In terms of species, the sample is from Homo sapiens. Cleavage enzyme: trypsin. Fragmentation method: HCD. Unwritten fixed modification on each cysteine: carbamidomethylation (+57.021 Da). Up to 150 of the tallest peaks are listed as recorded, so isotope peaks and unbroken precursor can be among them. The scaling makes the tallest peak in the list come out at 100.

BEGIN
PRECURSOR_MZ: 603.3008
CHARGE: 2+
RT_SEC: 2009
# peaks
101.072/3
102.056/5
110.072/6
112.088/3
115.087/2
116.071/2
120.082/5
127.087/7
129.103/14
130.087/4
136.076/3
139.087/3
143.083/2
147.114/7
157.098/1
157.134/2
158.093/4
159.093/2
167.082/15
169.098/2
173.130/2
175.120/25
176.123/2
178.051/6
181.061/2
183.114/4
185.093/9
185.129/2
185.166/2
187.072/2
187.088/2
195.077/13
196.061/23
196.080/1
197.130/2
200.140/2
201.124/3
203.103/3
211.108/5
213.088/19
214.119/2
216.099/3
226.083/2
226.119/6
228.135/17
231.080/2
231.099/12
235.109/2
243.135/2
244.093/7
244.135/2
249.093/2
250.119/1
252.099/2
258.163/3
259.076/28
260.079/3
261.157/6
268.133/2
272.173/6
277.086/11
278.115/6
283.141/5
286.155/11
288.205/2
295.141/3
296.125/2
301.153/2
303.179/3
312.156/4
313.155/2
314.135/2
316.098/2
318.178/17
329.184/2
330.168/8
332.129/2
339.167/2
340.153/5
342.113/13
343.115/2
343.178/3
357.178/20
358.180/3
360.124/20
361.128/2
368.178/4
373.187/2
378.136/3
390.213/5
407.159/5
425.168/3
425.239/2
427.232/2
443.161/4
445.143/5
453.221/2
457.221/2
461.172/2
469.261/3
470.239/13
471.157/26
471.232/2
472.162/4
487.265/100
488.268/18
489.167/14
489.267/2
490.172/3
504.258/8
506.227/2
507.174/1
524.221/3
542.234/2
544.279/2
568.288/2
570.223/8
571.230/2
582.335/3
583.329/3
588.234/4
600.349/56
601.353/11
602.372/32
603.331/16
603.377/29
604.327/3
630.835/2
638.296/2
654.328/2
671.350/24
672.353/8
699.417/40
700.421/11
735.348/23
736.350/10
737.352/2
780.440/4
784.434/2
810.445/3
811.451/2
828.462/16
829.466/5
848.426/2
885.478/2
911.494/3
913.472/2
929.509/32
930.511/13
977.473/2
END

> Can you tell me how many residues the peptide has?
It has 10 residues.

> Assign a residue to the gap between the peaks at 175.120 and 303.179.
A gap of 128.059 fits glutamine (Q), residue mass 128.059.

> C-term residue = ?
Arginine, R.

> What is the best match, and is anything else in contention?
EM[Oxidation]TEVLPSQR (almost certain, 99%)

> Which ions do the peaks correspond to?
101.072: imm Q, 102.056: a1, 112.088: imm R-NH3, 157.098: internal PS-CO, 158.093: y1-NH3, 167.082: internal PS-H2O, 175.120: y1, 176.123: y1 M+1, 185.093: internal PS, 203.103: internal TE-CO, 213.088: b2-CH4SO, 216.099: internal SQ, 231.099: internal TE, 249.093: a2, 259.076: b2-H2O, 260.079: b2-H2O M+1, 277.086: b2, 286.155: y2-NH3, 295.141: internal PSQ-H2O, 303.179: y2, 312.156: internal TEV-H2O, 313.155: internal PSQ, 314.135: b3-CH4SO, 330.168: internal TEV, 360.124: b3-H2O, 361.128: b3-H2O M+1, 373.187: y3-NH3, 378.136: b3, 390.213: y3, 470.239: y4-NH3, 487.265: y4, 488.268: y4 M+1, 489.167: b4-H2O, 489.267: y4 M+2, 490.172: b4-H2O M+1, 507.174: b4, 582.335: y5-H2O, 588.234: b5-H2O, 600.349: y5, 601.353: y5 M+1, 699.417: y6, 700.421: y6 M+1, 810.445: y7-H2O, 811.451: y7-H2O M+1, 828.462: y7, 829.466: y7 M+1, 911.494: y8-H2O, 929.509: y8, 930.511: y8 M+1

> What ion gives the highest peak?
m/z 487.265 is labelled y4, which refers to the last 4 residues (PSQR), charge 1+.

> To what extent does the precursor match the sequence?
Calculated m/z: 603.2952; error: +9.3 ppm.

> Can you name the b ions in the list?
b2, b3 and b4.